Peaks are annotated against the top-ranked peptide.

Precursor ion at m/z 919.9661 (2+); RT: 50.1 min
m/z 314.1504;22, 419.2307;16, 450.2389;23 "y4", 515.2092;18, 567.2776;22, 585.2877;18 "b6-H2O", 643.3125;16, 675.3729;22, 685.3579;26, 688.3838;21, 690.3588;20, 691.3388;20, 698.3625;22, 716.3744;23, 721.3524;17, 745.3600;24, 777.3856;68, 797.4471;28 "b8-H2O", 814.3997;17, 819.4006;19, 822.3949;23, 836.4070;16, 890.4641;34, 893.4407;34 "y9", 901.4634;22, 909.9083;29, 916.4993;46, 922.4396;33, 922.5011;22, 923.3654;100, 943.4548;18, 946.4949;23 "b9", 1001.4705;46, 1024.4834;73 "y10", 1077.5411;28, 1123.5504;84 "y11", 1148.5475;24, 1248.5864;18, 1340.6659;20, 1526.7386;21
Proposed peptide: ISISDSLVMADSAVTMAK - 0.90
Chemical formula: C77H135N19O28S2
Mass error: +0.6 ppm
Bonds covered: 4 of 17
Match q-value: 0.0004
Precursor neutral mass: 1837.918 Da
Order not shown by the fragments: I1-L7, A10-V14, T15-K18

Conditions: Sample source (organism): Arabidopsis thaliana. The sample: extract: IgG bead affinity purification, in-gel tryptic digest. Cleavage enzyme: trypsin. Acquisition instrument: maXis.